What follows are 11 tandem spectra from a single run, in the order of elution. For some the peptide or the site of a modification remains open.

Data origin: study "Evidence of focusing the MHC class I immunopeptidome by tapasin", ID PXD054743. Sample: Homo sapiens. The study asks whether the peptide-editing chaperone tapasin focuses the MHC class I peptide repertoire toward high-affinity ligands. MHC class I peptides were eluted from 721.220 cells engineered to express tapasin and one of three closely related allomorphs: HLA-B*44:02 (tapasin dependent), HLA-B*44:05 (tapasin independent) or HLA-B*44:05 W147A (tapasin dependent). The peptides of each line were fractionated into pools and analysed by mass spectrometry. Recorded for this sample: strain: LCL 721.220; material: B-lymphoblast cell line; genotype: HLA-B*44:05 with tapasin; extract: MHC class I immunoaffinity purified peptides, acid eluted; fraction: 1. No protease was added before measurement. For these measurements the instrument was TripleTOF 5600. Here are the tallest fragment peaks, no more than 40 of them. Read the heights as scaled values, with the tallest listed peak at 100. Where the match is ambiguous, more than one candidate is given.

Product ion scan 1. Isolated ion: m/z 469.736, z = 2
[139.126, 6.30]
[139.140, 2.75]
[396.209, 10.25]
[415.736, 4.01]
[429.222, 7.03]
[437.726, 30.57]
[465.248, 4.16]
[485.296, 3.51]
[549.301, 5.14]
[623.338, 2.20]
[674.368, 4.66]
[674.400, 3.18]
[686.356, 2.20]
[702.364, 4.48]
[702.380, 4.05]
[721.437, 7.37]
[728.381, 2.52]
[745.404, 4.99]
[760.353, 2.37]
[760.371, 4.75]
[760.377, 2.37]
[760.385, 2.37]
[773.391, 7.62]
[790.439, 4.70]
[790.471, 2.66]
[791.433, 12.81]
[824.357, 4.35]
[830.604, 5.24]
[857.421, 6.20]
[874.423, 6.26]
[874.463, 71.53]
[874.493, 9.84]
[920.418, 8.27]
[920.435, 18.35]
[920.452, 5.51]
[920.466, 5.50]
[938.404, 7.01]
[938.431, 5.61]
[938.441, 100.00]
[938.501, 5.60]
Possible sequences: no reliable match
Measured neutral mass: 937.457 Da

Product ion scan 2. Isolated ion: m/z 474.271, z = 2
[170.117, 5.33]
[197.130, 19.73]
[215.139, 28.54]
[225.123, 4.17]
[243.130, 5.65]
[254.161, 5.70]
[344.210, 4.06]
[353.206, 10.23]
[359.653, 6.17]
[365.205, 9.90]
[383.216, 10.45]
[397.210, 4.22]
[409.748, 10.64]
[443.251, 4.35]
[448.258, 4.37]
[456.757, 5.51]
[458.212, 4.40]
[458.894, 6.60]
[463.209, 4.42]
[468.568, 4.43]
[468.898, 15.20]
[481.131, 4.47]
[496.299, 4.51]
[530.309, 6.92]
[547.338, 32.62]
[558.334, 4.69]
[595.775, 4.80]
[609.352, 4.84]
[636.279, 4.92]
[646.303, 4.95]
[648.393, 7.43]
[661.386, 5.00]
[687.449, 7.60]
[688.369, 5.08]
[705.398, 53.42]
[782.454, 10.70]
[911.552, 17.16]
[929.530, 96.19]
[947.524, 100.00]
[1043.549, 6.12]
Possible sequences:
  EIGTPRKF	95%
Molecular formula: C43H70N12O12 | Bond coverage: 5 of 7 | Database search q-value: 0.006 | Organism: Homo sapiens | Measured neutral mass: 946.527 Da
Fragment annotation:
mz,ion
547.338,y4
648.393,y5
705.398,y6
353.206,y6^2
409.748,y7^2
243.130,b2
782.454,b7
530.309,y4-17
688.369,y6-17
225.123,b2-18
383.216,b7-17^2
215.139,a2

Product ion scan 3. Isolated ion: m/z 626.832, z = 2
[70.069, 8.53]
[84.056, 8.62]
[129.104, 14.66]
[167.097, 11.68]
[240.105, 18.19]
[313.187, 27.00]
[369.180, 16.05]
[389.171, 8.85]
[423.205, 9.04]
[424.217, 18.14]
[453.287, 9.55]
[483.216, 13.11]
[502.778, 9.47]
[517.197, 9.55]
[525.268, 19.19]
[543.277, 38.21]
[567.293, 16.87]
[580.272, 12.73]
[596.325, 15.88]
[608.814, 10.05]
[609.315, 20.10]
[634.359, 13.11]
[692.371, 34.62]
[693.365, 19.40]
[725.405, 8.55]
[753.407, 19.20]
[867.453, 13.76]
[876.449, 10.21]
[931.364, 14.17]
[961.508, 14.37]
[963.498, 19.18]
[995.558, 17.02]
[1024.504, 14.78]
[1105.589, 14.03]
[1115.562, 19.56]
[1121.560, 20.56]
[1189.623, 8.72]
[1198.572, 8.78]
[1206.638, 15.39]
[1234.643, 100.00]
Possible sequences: unidentified
Measured neutral mass: 1251.649 Da

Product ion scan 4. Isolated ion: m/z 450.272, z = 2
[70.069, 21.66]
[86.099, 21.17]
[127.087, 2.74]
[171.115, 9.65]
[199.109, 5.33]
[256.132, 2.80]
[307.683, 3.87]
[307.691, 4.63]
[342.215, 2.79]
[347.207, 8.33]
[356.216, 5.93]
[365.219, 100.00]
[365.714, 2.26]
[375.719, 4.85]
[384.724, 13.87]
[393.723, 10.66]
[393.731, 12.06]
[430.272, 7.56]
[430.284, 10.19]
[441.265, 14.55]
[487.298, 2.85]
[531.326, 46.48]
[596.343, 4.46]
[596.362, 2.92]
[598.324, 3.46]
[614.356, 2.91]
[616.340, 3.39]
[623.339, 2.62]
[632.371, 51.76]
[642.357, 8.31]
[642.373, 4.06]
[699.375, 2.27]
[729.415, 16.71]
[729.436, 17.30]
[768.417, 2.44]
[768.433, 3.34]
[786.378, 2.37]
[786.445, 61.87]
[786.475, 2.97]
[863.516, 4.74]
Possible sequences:
  IGPTTARAL	95%
Molecular formula: C39H70N12O12 | Bond coverage: 6 of 8 | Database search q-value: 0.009 | Organism: Homo sapiens | Measured neutral mass: 898.529 Da
Fragment annotation:
mz,ion
430.272,y4
531.326,y5
632.371,y6
729.415,y7
365.219,y7^2
786.445,y8
393.731,y8^2
171.115,b2
768.433,b8
384.724,b8^2
342.215,y3-17
614.356,y6-18
307.683,y6-18^2
356.216,y7-18^2
375.719,b8-18^2
441.265,precursor-18^2
199.109,internal-PT
86.099,Imm-L/I

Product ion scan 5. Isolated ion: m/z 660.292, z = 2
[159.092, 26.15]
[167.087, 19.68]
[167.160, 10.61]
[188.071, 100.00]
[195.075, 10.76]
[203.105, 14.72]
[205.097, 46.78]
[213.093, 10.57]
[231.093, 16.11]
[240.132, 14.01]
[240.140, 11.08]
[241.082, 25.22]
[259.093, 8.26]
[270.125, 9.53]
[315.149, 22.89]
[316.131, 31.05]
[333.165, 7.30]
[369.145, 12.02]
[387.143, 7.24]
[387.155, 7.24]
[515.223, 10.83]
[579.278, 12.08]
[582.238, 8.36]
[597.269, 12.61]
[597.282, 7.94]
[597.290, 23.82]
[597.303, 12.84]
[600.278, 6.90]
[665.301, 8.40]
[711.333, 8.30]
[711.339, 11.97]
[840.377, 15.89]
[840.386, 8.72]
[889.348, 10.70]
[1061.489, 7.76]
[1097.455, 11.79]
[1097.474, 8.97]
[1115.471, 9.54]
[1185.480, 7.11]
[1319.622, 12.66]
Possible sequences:
  EEEKVNEEQW	60%
Measured neutral mass: 1318.569 Da
Fragment annotation:
mz,ion
205.097,y1
1061.489,y8
259.093,b2
1115.471,b9
316.131,y2-17
241.082,b2-18
597.290,b5-18
711.333,b6-18
840.377,b7-18
1097.474,b9-18
231.093,a2
159.092,Imm-W

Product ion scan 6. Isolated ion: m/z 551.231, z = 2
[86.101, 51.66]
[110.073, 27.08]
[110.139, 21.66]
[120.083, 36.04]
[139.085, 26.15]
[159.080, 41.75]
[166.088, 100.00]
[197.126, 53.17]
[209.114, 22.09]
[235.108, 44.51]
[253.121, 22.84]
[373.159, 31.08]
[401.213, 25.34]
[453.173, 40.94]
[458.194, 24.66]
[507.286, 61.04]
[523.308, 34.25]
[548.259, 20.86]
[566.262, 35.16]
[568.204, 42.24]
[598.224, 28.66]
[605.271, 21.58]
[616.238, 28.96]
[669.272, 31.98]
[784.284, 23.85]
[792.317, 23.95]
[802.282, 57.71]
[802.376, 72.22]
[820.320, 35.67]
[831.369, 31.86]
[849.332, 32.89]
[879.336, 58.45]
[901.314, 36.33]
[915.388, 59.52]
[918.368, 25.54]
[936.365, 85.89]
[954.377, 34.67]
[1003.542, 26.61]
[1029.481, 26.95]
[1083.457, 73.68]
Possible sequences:
  LNMMMGGGGSF	45%
Measured neutral mass: 1100.447 Da
Fragment annotation:
mz,ion
166.088,y1
253.121,y2
792.317,b8
849.332,b9
936.365,b10
235.108,y2-18
918.368,b10-18
120.083,Imm-F

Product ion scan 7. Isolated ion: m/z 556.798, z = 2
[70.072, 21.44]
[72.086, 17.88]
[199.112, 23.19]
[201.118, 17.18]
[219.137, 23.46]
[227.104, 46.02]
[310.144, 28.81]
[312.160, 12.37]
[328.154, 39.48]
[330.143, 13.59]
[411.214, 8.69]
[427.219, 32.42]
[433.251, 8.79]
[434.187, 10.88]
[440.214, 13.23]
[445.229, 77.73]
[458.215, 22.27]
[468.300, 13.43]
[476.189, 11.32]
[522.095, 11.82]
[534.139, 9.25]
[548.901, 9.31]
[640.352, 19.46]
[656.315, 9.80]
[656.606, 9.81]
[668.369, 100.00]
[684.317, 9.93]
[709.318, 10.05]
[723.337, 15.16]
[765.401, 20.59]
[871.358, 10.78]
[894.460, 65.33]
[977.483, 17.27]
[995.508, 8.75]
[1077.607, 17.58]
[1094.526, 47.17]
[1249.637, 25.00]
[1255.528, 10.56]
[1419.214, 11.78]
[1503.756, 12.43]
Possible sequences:
  KEAEPIPETV	85%
Molecular formula: C49H81N11O18 | Bond coverage: 4 of 9 | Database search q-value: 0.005 | Organism: Homo sapiens | Measured neutral mass: 1111.581 Da
Fragment annotation:
mz,ion
219.137,y2
445.229,y4
668.369,b6
765.401,b7
894.460,b8
995.508,b9
427.219,y4-18
312.160,b3-17
440.214,b4-18
977.483,b9-18
227.104,internal-EP
328.154,internal-PET

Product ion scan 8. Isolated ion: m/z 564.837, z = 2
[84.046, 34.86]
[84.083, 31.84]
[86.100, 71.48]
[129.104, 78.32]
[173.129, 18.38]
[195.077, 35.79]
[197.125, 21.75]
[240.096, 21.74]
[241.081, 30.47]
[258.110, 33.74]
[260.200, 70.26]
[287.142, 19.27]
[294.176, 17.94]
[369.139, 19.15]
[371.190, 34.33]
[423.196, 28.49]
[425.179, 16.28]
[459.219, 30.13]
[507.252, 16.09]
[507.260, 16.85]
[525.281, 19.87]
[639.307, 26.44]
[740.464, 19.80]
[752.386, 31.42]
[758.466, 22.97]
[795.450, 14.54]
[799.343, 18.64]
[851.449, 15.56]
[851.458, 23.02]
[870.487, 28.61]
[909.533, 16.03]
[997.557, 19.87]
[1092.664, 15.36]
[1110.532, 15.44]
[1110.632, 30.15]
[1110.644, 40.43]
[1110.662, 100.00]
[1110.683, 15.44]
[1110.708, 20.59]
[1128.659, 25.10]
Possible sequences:
  QELTANIVKL	90%
Molecular formula: C50H89N13O16 | Bond coverage: 4 of 9 | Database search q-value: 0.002 | Organism: Homo sapiens | Measured neutral mass: 1127.659 Da
Fragment annotation:
mz,ion
260.200,y2
758.466,y7
258.110,b2
371.190,b3
997.557,b9
740.464,y7-18
240.096,b2-18
241.081,b2-17
639.307,b6-18
752.386,b7-18
851.458,b8-18
1128.659,precursor

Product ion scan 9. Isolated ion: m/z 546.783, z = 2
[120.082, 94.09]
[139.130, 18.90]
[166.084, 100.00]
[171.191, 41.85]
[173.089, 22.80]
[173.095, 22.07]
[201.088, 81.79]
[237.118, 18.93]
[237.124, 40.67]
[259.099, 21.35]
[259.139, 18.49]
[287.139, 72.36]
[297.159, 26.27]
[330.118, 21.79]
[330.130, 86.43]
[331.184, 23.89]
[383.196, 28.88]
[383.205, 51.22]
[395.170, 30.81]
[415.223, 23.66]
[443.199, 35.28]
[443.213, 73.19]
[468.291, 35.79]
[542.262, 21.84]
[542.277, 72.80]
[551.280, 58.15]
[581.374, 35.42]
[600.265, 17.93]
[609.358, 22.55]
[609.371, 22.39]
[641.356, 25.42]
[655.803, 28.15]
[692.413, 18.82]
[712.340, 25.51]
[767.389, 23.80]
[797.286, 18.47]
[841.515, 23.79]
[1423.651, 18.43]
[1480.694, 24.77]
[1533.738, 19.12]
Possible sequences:
  AEELVVGSAAF	99%
Molecular formula: C49H77N11O17 | Bond coverage: 7 of 10 | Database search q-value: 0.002 | Organism: Homo sapiens | Measured neutral mass: 1091.551 Da
Fragment annotation:
mz,ion
166.084,y1
237.124,y2
551.280,y6
201.088,b2
330.130,b3
443.213,b4
542.277,b5
641.356,b6
767.389,b8-18
173.095,a2
120.082,Imm-F

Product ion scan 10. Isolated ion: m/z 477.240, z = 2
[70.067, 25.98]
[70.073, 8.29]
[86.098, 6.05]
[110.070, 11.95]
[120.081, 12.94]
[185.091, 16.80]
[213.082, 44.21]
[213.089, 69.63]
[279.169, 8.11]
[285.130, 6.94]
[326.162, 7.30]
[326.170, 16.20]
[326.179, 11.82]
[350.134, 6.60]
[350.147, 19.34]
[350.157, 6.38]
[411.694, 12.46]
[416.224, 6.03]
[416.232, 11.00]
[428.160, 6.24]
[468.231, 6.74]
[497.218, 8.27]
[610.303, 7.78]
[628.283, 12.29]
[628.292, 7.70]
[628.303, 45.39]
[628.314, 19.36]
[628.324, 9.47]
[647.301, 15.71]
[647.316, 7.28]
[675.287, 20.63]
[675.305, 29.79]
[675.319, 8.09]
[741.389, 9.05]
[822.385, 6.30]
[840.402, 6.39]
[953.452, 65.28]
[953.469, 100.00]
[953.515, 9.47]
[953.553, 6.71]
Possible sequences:
  PDIPDHFL	85%
Molecular formula: C45H64N10O13 | Bond coverage: 5 of 7 | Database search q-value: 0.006 | Organism: Homo sapiens | Measured neutral mass: 952.465 Da
Fragment annotation:
mz,ion
279.169,y2
416.232,y3
628.314,y5
741.389,y6
213.089,b2
326.170,b3
675.305,b6
822.385,b7
411.694,b7^2
610.303,y5-18
185.091,a2
647.316,a6
468.231,precursor-18^2
350.147,internal-PDH
497.218,internal-PDHF
70.067,Imm-P
86.098,Imm-L/I
110.070,Imm-H
120.081,Imm-F

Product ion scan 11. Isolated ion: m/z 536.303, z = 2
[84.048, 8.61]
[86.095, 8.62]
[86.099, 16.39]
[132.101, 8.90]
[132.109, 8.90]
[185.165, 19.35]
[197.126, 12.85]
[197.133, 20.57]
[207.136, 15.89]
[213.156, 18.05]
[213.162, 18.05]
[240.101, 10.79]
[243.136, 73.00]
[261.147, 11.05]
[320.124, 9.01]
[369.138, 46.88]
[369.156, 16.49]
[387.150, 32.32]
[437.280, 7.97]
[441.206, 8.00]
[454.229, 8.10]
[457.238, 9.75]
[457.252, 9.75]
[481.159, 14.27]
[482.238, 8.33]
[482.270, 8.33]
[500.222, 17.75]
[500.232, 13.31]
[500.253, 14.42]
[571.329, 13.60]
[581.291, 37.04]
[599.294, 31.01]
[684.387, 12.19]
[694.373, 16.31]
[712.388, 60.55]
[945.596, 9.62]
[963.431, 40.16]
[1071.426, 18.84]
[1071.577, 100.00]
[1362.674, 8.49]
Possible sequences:
  EEQLVLVEL	99%
Molecular formula: C48H82N10O17 | Bond coverage: 6 of 8 | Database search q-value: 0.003 | Organism: Homo sapiens | Measured neutral mass: 1070.591 Da
Fragment annotation:
mz,ion
132.101,y1
261.147,y2
387.150,b3
500.232,b4
599.294,b5
712.388,b6
243.136,y2-18
369.138,b3-18
581.291,b5-18
694.373,b6-18
684.387,a6
86.095,Imm-L/I